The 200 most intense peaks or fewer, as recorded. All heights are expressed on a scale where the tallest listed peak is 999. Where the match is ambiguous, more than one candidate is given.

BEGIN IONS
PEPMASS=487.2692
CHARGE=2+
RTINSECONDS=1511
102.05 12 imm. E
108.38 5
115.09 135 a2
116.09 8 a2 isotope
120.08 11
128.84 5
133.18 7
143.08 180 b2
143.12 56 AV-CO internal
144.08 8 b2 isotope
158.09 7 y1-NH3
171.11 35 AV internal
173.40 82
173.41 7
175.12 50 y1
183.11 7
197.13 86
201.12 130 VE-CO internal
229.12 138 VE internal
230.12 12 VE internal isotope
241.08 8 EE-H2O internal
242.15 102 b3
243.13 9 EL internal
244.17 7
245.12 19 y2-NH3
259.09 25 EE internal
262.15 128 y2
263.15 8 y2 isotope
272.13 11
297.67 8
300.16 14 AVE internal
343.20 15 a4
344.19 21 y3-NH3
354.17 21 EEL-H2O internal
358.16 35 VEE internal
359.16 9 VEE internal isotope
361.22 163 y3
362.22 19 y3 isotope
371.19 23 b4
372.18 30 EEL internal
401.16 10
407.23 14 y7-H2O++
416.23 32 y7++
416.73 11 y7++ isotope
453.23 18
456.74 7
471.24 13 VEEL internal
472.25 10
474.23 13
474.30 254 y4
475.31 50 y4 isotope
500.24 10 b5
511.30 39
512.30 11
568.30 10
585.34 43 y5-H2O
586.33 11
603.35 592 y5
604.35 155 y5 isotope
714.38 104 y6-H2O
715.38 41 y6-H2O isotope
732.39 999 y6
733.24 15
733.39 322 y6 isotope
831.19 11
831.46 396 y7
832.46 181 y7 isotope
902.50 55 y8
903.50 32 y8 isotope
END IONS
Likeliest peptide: AAVEELVSR [0.99]
Calculated mass: 972.5240 Da
Precursor mass error: -0.2 ppm
Intensity explained: 92%
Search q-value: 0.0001
Source protein: Putative hydrolase YxeP (yxeP, A0A0D8FXT0)
Position in protein: 272-280
Taxon: Ferrimicrobium acidiphilum

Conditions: Organism: Ferrimicrobium acidiphilum DSM 19497. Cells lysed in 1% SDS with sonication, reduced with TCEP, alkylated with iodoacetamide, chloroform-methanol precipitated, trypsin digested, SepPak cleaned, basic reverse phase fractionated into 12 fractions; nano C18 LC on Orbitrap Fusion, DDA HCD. Recorded for this sample: run type: fraction series; strain: DSM 19497; material: cells; fraction: basic reverse phase fraction 05. The sample was digested using trypsin. Setup: Orbitrap Fusion, HCD.